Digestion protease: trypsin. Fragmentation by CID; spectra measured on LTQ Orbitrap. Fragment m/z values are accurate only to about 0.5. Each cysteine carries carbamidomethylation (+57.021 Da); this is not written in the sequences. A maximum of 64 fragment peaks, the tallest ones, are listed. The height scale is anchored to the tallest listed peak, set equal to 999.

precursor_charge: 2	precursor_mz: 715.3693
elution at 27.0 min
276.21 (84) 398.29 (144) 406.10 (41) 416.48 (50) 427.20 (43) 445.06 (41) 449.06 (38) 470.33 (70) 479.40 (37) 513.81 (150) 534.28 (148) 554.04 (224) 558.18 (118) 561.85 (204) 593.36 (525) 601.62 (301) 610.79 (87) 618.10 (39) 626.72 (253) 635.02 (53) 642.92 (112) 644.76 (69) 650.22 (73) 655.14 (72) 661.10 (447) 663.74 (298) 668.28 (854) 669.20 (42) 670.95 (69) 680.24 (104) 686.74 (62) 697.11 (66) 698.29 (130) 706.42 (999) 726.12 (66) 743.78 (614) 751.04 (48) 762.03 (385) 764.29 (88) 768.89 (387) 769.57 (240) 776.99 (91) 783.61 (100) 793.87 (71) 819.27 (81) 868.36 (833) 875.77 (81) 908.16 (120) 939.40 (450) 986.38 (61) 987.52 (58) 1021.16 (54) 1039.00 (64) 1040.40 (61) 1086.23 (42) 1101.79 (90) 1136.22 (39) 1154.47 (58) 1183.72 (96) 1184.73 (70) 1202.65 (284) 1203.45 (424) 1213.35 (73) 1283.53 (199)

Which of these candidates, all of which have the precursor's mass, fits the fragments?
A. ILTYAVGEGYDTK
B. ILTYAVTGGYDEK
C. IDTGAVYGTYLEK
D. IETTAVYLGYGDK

ILTYAVTGGYDEK, option B.

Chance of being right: 99%
Ion assignments: 276.21: y2 +EK, 554.04: y4 +YD, 668.28: y6 +GG, 868.36: y8 +VT, 939.40: y9 +A, 470.33: y9²⁺, 1203.45: y11 +TY, 661.10: b6, 819.27: b8 +TG, 1154.47: b11 +GYD, 1283.53: b12 +E, 650.22: y6-H2O, 534.28: a5, 706.42: prec-H2O²⁺, 669.20: y6 iso1